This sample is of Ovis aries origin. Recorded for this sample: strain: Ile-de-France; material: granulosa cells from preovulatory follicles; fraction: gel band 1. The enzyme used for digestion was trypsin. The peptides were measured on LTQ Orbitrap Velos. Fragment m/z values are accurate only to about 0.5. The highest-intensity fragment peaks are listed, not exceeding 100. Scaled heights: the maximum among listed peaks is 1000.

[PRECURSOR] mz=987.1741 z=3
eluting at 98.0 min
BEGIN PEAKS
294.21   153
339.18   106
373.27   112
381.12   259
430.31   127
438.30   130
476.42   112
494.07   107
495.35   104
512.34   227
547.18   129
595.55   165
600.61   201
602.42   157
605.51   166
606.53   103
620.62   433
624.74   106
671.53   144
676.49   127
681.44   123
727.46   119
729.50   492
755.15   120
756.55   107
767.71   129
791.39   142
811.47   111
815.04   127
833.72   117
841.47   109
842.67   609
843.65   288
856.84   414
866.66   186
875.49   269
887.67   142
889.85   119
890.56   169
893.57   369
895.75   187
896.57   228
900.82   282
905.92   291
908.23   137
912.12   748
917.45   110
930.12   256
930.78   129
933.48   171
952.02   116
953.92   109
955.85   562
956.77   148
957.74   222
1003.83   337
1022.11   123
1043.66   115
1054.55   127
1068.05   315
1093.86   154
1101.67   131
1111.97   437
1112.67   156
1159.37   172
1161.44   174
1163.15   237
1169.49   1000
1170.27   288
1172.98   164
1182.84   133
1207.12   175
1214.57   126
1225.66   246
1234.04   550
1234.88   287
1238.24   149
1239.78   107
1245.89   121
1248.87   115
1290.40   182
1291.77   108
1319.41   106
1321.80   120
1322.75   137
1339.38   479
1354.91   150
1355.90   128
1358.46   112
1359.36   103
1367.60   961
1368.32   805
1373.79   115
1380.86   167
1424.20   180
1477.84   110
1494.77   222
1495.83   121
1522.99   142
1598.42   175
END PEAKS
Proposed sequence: IIGPLEDSEFFNQDDFHLLENIILK (almost certain)
Modified residues: none | Chemical formula: C137H207N31O42 | Calculated monoisotopic mass: 2958.5015 Da | Precursor mass error: -0.3 ppm | Share of listed intensity explained: 41% | Bonds covered: 16 of 24 | Order taken from the database: G3-P4, N12-D14, F16-H17, N21-I22, I23-K25
Assignments: 1169.49 -> y19++ | 1367.60 -> y23++ | 912.12 -> y23+++ | 842.67 -> y7 | 955.85 -> y8 | 1234.04 -> y20++ | 729.50 -> y6 | 1111.97 -> y18++ | 620.62 -> y15+++ or y10++ | 856.84 -> y14++ | 1003.83 -> y16++ | 1068.05 -> y17++ | 843.65 -> y7 13C | 930.12 -> y15++ | 600.61 -> y5 | 1290.40 -> y21++ | 605.51 -> b6-H2O | 1354.91 -> y11 | 956.77 -> y8 13C | 1101.67 -> b10 | 1355.90 -> y11 13C | 1248.87 -> b11 | 476.42 -> b5-H2O | 373.27 -> y3 | 1239.78 -> y10